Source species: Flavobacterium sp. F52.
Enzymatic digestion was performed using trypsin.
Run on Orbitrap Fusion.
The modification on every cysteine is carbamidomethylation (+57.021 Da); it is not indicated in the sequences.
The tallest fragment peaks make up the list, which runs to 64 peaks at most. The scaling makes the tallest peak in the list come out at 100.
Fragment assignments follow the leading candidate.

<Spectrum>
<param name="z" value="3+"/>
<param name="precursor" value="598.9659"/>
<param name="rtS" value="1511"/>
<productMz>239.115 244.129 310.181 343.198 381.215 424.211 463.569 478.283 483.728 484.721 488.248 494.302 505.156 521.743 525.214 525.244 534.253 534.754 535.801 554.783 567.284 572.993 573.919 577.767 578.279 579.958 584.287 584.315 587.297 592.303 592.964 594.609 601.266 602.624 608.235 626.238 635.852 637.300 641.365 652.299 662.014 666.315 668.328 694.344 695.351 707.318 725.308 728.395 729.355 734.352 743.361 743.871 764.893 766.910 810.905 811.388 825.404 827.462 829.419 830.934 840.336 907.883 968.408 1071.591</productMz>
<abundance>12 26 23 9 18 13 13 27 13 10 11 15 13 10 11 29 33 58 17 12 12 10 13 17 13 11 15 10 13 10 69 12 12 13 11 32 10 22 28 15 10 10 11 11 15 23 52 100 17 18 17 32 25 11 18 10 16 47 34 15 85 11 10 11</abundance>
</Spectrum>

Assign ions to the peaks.
310.181 y2+ +YK; 381.215 y3+ +A; 494.302 y4+ +I; 641.365 y5+ +F; 728.395 y6+ +S; 827.462 y7+ +V; 478.283 y8++ +K; 535.801 y9++ +D; 635.852 y11++ +TV; 764.893 y13++ +EE; 829.419 y14++ +E; 626.238 b5+; 725.308 b6+ +V; 840.336 b7+ +D; 484.721 b8++ +K; 534.253 b9++ +V; 577.767 b10++ +S; 743.361 b13++ +FIA; 608.235 b5-H2O+; 525.244 b9-H2O++; 734.352 b13-H2O++; 239.115 a2+; 592.964 p-H2O+++; 244.129 internal DK; 343.198 internal VDK

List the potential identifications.
HEEETVDKVSFIAYK
P(correct): 0.99
Other possibilities: none close